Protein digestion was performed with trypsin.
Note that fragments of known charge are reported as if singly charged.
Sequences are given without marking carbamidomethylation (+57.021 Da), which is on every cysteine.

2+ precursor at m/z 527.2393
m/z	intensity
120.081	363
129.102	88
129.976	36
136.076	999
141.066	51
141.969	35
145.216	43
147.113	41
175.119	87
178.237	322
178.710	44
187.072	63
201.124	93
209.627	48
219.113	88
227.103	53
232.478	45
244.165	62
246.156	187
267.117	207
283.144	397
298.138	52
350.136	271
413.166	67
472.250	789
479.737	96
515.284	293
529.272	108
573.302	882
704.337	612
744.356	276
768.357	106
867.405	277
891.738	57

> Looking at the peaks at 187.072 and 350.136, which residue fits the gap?
Delta = 163.064; match: tyrosine (Y) (residue mass 163.063).

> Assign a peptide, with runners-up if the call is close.
ADYMTPEAR (secure, 99%)

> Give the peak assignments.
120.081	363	none
129.102	88	none
129.976	36	none
136.076	999	Y immonium
141.066	51	none
141.969	35	none
145.216	43	none
147.113	41	none
175.119	87	y1
178.237	322	none
178.710	44	none
187.072	63	b2
201.124	93	none
209.627	48	none
219.113	88	none
227.103	53	PE internal
232.478	45	none
244.165	62	none
246.156	187	y2
267.117	207	none
283.144	397	none
298.138	52	PEA internal
350.136	271	b3
413.166	67	none
472.250	789	y4
479.737	96	none
515.284	293	none
529.272	108	none
573.302	882	y5
704.337	612	y6
744.356	276	none
768.357	106	none
867.405	277	y7
891.738	57	none

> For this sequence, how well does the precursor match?
That is an error of +4.1 ppm, since the calculated m/z is 527.2371.

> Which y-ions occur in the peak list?
y1, y2, y4, y5, y6 and y7.